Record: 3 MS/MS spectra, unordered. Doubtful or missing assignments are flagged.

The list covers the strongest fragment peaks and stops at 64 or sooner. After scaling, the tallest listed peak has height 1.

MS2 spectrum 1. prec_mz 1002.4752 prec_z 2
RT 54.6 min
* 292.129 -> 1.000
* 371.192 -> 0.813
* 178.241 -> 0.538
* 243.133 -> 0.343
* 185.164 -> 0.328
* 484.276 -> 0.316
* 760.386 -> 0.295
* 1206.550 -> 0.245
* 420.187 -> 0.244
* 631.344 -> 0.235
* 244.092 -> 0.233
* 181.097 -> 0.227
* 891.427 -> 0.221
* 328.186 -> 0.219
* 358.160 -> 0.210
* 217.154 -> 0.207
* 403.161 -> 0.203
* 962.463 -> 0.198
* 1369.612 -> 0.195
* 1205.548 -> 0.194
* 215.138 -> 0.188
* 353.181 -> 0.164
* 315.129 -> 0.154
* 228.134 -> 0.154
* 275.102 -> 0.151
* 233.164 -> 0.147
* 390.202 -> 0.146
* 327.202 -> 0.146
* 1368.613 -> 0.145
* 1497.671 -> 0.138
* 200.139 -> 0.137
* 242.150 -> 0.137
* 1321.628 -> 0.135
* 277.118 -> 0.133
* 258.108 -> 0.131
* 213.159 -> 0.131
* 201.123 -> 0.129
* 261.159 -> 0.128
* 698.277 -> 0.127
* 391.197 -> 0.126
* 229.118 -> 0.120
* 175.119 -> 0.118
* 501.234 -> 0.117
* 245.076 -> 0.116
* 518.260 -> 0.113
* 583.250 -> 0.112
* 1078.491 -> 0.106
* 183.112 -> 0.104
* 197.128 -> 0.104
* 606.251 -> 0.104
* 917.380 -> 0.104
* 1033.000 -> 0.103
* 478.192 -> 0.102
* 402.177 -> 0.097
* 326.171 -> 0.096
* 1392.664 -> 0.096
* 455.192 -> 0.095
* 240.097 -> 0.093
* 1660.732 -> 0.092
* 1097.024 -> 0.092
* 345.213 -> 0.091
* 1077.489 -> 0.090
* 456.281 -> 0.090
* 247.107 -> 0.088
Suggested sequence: LEQLFEMADQYQYQVV (firm)
Modified residues: none
Monoisotopic mass: 2002.9346 Da
Protein: 2',3'-cyclic-nucleotide 3'-phosphodiesterase (CNP, P09543)
Annotated peaks: 217.154: y2+; 345.213: y3+; 243.133: b2+; 371.192: b3+; 484.276: b4+; 631.344: b5+; 760.386: b6+; 891.427: b7+; 962.463: b8+; 1077.489: b9+; 1205.548: b10+; 1368.613: b11+; 327.202: y3-H2O+; 328.186: y3-NH3+; 353.181: b3-H2O+; 215.138: a2+; 456.281: a4+; 315.129: internal ADQ; 390.202: internal LFE; 391.197: internal YQV; 420.187: internal QYQ; 455.192: internal YQY; 478.192: internal ADQY; 518.260: internal EQLF; 583.250: internal QYQY; 1078.491: b9+ iso1; 1206.550: b10+ iso1; 1369.612: b11+ iso1

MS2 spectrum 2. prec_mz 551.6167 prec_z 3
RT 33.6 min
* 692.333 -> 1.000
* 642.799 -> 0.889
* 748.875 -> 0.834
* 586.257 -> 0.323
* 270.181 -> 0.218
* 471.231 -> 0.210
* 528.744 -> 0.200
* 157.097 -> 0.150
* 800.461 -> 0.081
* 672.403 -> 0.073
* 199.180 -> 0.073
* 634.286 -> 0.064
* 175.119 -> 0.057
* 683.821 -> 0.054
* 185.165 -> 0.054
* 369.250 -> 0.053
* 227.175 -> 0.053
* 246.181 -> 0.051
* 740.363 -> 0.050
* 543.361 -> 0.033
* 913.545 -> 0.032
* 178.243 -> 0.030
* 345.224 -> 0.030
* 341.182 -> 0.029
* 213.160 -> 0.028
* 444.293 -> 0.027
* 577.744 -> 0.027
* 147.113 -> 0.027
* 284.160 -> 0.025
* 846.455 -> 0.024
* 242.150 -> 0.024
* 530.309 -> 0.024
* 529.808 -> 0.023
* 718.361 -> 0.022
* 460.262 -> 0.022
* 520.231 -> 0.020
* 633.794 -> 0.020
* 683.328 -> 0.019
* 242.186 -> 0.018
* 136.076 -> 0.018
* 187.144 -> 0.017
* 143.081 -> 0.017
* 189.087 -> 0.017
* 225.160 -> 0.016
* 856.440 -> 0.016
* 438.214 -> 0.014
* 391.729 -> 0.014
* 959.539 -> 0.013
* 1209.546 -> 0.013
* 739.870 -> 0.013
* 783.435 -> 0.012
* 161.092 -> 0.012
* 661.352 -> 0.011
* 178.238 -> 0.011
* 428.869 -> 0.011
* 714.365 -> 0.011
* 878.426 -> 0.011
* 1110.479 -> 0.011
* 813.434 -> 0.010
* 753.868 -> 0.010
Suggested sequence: (carb)-ILVLDDTNHERER (good)
Modified residues: carbamylation on the N-terminus
Monoisotopic mass: 1651.8278 Da
Protein: 2',3'-cyclic-nucleotide 3'-phosphodiesterase (CNP, P09543)
Annotated peaks: 175.119: y1+; 460.262: y3+; 471.231: y7++; 528.744: y8++; 586.257: y9++; 642.799: y10++; 428.869: y10+++; 692.333: y11++; 748.875: y12++; 157.097: b1+; 270.181: b2+; 369.250: b3+; 813.434: b7+; 739.870: b12++; 520.231: y8-NH3++; 577.744: y9-NH3++; 633.794: y10-H2O++; 634.286: y10-NH3++; 683.328: y11-H2O++; 683.821: y11-NH3++; 740.363: y12-NH3++; 242.186: a2+; 185.165: internal LV-CO; 213.160: internal LV

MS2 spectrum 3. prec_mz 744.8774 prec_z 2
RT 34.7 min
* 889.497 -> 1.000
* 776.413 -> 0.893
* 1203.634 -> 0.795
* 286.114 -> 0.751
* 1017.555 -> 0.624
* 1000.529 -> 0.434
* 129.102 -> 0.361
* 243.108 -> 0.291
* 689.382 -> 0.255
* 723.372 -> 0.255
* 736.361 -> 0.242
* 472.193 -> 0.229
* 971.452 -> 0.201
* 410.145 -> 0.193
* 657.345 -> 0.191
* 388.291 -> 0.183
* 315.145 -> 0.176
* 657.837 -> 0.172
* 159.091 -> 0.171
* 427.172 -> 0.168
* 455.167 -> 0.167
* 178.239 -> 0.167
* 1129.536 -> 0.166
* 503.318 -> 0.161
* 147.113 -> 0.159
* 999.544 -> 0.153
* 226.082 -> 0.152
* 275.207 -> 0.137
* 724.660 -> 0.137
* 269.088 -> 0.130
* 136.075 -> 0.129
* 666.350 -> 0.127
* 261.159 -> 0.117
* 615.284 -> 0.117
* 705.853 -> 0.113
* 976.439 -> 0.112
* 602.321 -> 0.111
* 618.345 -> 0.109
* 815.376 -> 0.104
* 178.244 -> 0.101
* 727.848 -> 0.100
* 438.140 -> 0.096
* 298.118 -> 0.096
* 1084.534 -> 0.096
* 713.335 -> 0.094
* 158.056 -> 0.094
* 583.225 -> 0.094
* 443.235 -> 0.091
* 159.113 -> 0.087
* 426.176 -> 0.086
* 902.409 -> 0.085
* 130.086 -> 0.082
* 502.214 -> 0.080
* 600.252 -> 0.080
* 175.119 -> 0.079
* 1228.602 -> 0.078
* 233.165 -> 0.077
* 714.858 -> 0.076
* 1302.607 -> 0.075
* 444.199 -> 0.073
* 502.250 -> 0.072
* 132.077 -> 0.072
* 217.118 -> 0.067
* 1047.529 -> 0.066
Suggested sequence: (carb)-NQWQLSADDLKK (fair)
Annotated peaks: 147.113: y1+; 275.207: y2+; 388.291: y3+; 503.318: y4+; 618.345: y5+; 689.382: y6+; 776.413: y7+; 889.497: y8+; 1017.555: y9+; 1203.634: y10+; 602.321: y10++; 666.350: y11++; 158.056: b1+; 286.114: b2+; 472.193: b3+; 600.252: b4+; 713.335: b5+; 129.102: y1-H2O+; 130.086: y1-NH3+; 999.544: y9-H2O+; 1000.529: y9-NH3+; 657.345: y11-H2O++; 657.837: y11-NH3++; 269.088: b2-NH3+; 455.167: b3-NH3+; 583.225: b4-NH3+; 444.199: a3+; 736.361: parent-NH3++; 315.145: internal QW; 159.091: immonium W

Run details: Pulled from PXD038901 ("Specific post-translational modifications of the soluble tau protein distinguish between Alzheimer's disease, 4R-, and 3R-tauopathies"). The sample derives from Homo sapiens. The study asks whether post-translational modifications of soluble and aggregated tau distinguish Alzheimer's disease, 4R-tauopathies and 3R-tauopathies. Post mortem cortex from Alzheimer's disease, corticobasal degeneration, Pick's disease, frontotemporal lobar degeneration and non-demented control donors was split into sarkosyl-soluble and sarkosyl-insoluble fractions. These were analysed by untargeted and targeted LC-MS/MS. Experimental condition: material: post mortem brain cortex. Peptides were produced with trypsin as the protease. Measured on Orbitrap Fusion Lumos (HCD).